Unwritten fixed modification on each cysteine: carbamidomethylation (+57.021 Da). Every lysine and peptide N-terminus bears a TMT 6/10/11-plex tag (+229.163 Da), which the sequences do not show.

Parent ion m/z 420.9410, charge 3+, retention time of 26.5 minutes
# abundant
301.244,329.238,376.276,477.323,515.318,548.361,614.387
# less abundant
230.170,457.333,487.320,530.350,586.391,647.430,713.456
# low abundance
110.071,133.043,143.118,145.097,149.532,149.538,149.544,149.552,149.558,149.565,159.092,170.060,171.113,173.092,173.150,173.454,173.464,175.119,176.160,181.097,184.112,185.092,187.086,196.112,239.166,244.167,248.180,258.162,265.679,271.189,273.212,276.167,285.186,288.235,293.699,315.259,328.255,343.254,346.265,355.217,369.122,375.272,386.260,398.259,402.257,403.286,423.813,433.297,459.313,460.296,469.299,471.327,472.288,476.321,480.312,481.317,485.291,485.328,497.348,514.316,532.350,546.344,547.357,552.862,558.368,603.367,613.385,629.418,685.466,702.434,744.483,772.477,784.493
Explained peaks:
  515.318 b2
  614.387 b3
  548.361 y3
  477.323 y2
  376.276 y1
  329.238 b1
  301.244 a1
  230.170 tag ion
  530.350 y3-H2O
  713.456 b4
  586.391 a3
  647.430 y4
  487.320 a2
  629.418 y4-H2O
  265.679 y3-H2O++
  460.296 y2-NH3
  159.092 W immonium
  459.313 y2-H2O
  784.493 b5
  239.166 y2++
  143.118 internal VA-CO
  171.113 internal VA
  145.097 internal AT-CO
  173.092 internal AT
Peptide call: VWVVATK
Reliability: 0.99
Lower-ranked matches: none
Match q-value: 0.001
Protein match: Platelet-activating factor acetylhydrolase IB subunit beta (PAFAH1B1, P43034)
Protein positions: 260-266
Species: Homo sapiens
Precursor neutral mass: 1259.801 Da

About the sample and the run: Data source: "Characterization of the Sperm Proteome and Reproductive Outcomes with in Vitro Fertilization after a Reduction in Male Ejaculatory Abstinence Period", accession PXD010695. Material from Homo sapiens was analysed. Recorded for this sample: material: sperm from semen; clinical group: normal. Proteins were digested with trypsin. Mass spectrometer Orbitrap Fusion, fragmentation HCD.